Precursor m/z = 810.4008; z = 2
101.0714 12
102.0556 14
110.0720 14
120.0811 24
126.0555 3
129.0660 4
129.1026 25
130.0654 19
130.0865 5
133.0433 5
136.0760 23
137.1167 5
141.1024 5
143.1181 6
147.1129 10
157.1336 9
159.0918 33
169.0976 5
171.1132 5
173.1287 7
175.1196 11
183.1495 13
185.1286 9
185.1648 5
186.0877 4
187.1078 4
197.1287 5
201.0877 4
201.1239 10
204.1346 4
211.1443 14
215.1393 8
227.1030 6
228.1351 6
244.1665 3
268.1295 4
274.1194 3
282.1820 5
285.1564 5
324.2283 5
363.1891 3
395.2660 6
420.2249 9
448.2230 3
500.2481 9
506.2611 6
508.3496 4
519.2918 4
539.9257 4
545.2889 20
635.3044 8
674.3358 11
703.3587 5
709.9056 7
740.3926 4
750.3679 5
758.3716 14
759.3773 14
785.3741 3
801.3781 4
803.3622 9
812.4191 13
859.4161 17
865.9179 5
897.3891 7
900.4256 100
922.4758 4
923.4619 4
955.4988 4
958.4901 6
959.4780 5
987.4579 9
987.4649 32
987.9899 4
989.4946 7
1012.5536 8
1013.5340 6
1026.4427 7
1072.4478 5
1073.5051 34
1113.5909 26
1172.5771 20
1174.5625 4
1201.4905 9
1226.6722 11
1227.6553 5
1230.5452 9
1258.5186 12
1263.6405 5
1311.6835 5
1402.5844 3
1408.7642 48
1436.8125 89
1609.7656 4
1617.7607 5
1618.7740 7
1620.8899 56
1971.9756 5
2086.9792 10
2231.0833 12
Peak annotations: 102.0556 = E immonium; 120.0811 = F immonium; 136.0760 = Y immonium; 185.1286 = y1; 228.1351 = b3; 285.1564 = b4; 420.2249 = a5; 448.2230 = b5; 758.3716 = y6; 859.4161 = y7; 958.4901 = y8; 959.4780 = b10; 1073.5051 = y9; 1172.5771 = y10
Shortlist:
1) GGLGYVDVTPEFEAR(+10), probability 0.90
Modifications: a heavy SILAC label on R15
Monoisotopic mass: 1618.7867 Da
Taxon: Gallus gallus
Precursor neutral mass: 1618.787 Da
Residues the ladder does not order: G1-L3, E11-A14

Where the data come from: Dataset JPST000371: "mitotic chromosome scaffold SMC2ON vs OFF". The sample analysed here came from Gallus gallus. Recorded for this sample: material: mitotic chromosome scaffold; silac mix: SMC2 on versus SMC2 off. Protein digestion was performed with trypsin. Acquisition instrument: LTQ Orbitrap Velos.